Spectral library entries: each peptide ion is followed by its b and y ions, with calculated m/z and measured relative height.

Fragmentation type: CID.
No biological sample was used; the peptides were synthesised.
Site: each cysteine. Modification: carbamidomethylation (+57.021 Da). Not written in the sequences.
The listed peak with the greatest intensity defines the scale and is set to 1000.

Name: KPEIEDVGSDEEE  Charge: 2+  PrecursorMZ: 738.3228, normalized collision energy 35
277.103(40) = y2
355.198(10) = b3
406.146(20) = y3
468.282(80) = b4
521.173(30) = y4
535.754(40) = b10++
597.324(120) = b5
600.275(130) = b11++
608.205(40) = y5
665.226(1000) = y6
712.351(140) = b6
764.294(100) = y7
811.420(690) = b7
868.441(110) = b8
879.321(80) = y8
955.473(170) = b9
1008.364(60) = y9
1070.500(150) = b10
1121.448(20) = y10
1199.543(290) = b11
1250.491(10) = y11
1328.585(130) = b12

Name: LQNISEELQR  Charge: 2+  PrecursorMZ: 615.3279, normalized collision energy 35
242.150(240) = b2
303.178(70) = y2
356.193(210) = b3
416.262(80) = y3
469.277(260) = b4
494.757(20) = y8++
545.304(140) = y4
556.309(60) = b5
558.786(100) = y9++
674.347(150) = y5
685.352(50) = b6
761.379(1000) = y6
814.394(40) = b7
874.463(190) = y7
927.478(50) = b8
988.506(860) = y8
1055.537(60) = b9

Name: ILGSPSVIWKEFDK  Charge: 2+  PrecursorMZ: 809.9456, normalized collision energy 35
262.140(30) = y2
284.197(30) = b3
371.229(80) = b4
409.208(90) = y3
468.282(10) = b5
538.251(130) = y4
541.324(30) = b10++
555.314(20) = b6
576.308(20) = y9++
605.845(10) = b11++
624.835(500) = y10++
654.382(60) = b7
666.346(180) = y5
668.351(140) = y11++
679.379(50) = b12++
696.862(900) = y12++
736.893(40) = b13++
753.404(510) = y13++
767.466(90) = b8
852.425(400) = y6
953.545(40) = b9
965.509(360) = y7
1064.578(80) = y8
1081.641(40) = b10
1151.609(90) = y9
1210.683(90) = b11
1248.662(1000) = y10
1335.694(40) = y11
1357.751(70) = b12
1392.716(370) = y12
1472.778(100) = b13

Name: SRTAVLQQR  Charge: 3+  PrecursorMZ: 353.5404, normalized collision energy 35
173.098(30) = b3++
175.119(70) = y1
208.616(10) = b4++
216.122(100) = y3++
244.140(280) = b2
258.150(170) = b5++
272.664(570) = y4++
303.178(260) = y2
314.692(640) = b6++
322.198(70) = y5++
378.722(320) = b7++
408.240(100) = y7++
416.225(220) = b4
431.236(1000) = y3
442.751(70) = b8++
486.291(30) = y8++
515.294(620) = b5
544.320(240) = y4
628.378(80) = b6
643.389(20) = y5

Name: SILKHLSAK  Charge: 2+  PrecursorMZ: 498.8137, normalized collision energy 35
147.113(50) = y1
201.123(220) = b2
209.637(60) = y4++
218.150(70) = y2
305.182(140) = y3
314.207(90) = b3
342.214(40) = y6++
346.726(30) = b6++
390.242(160) = b7++
398.756(1000) = y7++
418.266(120) = y4
425.761(60) = b8++
442.302(220) = b4
455.298(150) = y8++
555.325(760) = y5
579.361(90) = b5
683.420(440) = y6
692.445(170) = b6
779.477(110) = b7
796.504(560) = y7
850.515(270) = b8

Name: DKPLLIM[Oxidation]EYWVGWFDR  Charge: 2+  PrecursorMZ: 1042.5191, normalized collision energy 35
437.214(130) = y3
454.266(20) = b4
567.350(60) = b5
623.294(110) = y4
653.331(20) = b10++
680.315(600) = y5
779.383(230) = y6
827.470(30) = b7
872.432(10) = y13++
897.950(30) = b14++
920.958(1000) = y14++
956.512(70) = b8
965.463(280) = y7
985.006(510) = y15++
1119.575(80) = b9
1128.526(230) = y8
1257.569(170) = y9
1305.655(80) = b10
1404.604(580) = y10
1461.745(50) = b12
1517.688(300) = y11
1630.772(140) = y12
1647.824(70) = b13
1743.856(20) = y13
1794.892(20) = b14
1840.909(60) = y14
1909.919(50) = b15

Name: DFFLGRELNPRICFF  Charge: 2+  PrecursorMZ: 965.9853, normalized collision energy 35
410.171(10) = b3
673.354(30) = b11++
704.861(10) = y11++
736.378(20) = b6
761.403(20) = y12++
809.912(20) = b13++
834.938(90) = y13++
839.423(110) = y6
865.420(30) = b7
883.446(50) = b14++
908.472(1000) = y14++
953.466(30) = y7
978.504(30) = b8
1066.550(50) = y8
1092.547(90) = b9
1195.593(40) = y9

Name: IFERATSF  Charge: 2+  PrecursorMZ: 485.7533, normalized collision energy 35
166.086(230) = y1
253.118(370) = y2
261.160(300) = b2
354.166(50) = y3
355.677(10) = y6++
359.698(30) = b6++
390.202(60) = b3
403.214(110) = b7++
425.203(40) = y4
429.211(80) = y7++
546.303(50) = b4
581.304(130) = y5
617.341(110) = b5
710.347(1000) = y6
718.388(540) = b6
805.420(440) = b7
857.415(220) = y7